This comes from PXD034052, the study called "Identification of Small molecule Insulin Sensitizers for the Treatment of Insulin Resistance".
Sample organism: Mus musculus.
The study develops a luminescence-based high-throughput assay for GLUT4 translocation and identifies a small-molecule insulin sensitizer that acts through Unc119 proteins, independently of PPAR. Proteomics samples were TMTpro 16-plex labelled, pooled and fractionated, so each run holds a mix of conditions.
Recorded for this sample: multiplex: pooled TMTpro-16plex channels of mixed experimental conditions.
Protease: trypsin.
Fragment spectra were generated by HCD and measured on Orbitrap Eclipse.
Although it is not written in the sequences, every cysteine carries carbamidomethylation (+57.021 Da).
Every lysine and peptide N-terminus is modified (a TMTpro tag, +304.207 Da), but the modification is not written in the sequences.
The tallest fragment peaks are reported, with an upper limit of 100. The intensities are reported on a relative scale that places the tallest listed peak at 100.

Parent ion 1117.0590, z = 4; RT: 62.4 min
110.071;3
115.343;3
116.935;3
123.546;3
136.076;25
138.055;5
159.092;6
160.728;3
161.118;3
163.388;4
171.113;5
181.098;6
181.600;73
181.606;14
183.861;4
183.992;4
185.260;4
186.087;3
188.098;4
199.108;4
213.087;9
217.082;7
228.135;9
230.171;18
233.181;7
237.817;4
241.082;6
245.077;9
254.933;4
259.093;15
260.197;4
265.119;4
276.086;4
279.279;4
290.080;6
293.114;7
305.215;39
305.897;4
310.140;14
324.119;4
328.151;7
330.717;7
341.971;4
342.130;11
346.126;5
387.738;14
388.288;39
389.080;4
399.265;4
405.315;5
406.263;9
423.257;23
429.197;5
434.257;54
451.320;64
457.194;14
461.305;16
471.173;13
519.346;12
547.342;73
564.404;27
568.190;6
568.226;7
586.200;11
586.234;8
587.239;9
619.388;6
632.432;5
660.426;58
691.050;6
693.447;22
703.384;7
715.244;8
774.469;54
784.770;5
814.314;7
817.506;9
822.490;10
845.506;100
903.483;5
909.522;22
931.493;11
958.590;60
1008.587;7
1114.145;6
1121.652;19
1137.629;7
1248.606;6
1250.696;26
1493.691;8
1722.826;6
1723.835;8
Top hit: EIINAIYEPTEEECEWKPDEEDEVSEELK
Confidence: 99%
Mods: only the fixed ones; Chemical formula: C177[13C]21H305N37[15N]6O70S; Calculated monoisotopic mass: 4464.1876 Da; From protein: Nucleosome assembly protein 1-like 1 (Nap1l1, P28656); Residues: 119-147; Specificity: one end was not made by the enzyme
Ions assigned: 451.320 = y1+; 564.404 = y2+; 693.447 = y3+; 822.490 = y4+; 909.522 = y5+; 1008.587 = y6+; 1137.629 = y7+; 1722.826 = y12+; 434.257 = b1+; 547.342 = b2+; 660.426 = b3+; 774.469 = b4+; 845.506 = b5+; 958.590 = b6+; 1121.652 = b7+; 1250.696 = b8+; 406.263 = a1+; 519.346 = a2+; 632.432 = a3+; 817.506 = a5+; 171.113 = internal PT-CO; 181.098 = internal PT-H2O; 186.087 = internal NA; 199.108 = internal PT; 213.087 = internal PD; 217.082 = internal SE; 228.135 = internal IN; 241.082 = internal EE-H2O; 245.077 = internal DE; 259.093 = internal EE; 265.119 = internal YE-CO; 290.080 = internal EC; 293.114 = internal YE; 310.140 = internal EPT-H2O; 324.119 = internal PDE-H2O; 328.151 = internal EPT; 342.130 = internal PDE; 346.126 = internal SEE; 457.194 = internal EPTE; 471.173 = internal PDEE; 586.200 = internal PDEED; 586.234 = internal PTEEE; 619.388 = internal WK; 715.244 = internal PDEEDE; 136.076 = immonium Y; 159.092 = immonium W; 305.215 = intact tag; 1723.835 = y12+ isotope